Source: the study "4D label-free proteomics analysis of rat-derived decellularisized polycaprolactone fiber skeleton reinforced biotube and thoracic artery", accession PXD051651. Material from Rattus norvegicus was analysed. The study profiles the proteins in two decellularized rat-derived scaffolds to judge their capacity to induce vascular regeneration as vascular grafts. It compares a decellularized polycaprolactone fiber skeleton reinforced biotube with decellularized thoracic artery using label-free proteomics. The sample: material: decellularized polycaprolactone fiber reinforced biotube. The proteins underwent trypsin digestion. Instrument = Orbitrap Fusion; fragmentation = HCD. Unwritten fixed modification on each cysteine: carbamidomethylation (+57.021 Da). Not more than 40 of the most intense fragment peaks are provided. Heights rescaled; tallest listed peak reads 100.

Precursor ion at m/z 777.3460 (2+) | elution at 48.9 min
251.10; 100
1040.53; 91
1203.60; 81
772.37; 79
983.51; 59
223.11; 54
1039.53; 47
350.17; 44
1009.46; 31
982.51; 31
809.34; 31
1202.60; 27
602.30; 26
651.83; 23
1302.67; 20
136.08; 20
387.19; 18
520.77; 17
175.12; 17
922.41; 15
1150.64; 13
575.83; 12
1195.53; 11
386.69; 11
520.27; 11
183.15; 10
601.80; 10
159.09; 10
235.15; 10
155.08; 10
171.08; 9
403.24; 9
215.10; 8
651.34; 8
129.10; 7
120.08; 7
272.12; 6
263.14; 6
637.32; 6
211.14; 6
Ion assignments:
809.34 y7+
1009.46 y9+
1195.53 y10+
215.10 b2+
272.12 b3+
129.10 y1-H2O+
120.08 imm F
159.09 imm W
Peptide call: VDGSWSIGDDNFNK, strong
Modifications: none
Elemental formula: C67H96N18O25
Calculated monoisotopic mass: 1552.6794 Da
Matched intensity: 11%
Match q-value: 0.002